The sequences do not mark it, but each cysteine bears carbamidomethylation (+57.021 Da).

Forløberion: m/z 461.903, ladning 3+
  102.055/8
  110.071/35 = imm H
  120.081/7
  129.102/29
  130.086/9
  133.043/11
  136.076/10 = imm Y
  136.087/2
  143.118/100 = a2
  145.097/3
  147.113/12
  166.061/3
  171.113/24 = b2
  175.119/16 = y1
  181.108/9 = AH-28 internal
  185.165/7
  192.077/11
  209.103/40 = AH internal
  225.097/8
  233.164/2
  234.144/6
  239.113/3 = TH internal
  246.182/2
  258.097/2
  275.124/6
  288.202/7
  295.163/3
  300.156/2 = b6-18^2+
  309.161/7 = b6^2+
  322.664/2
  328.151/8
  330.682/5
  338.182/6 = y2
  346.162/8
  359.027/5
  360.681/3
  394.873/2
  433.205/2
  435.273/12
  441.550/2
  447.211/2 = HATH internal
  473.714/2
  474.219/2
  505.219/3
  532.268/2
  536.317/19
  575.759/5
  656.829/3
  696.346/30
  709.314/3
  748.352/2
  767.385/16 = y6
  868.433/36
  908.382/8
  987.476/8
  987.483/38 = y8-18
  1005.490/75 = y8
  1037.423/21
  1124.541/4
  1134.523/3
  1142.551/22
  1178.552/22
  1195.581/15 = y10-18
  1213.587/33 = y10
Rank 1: VAHATHNIMAYR (prob. 75%); alternatively anything else (prob. 25%)
Measured neutral mass: 1382.687 Da

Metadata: Sample organism: Nematostella vectensis. The digesting enzyme was trypsin. Instrument of acquisition: Q Exactive. Note that fragments of known charge are reported as if singly charged.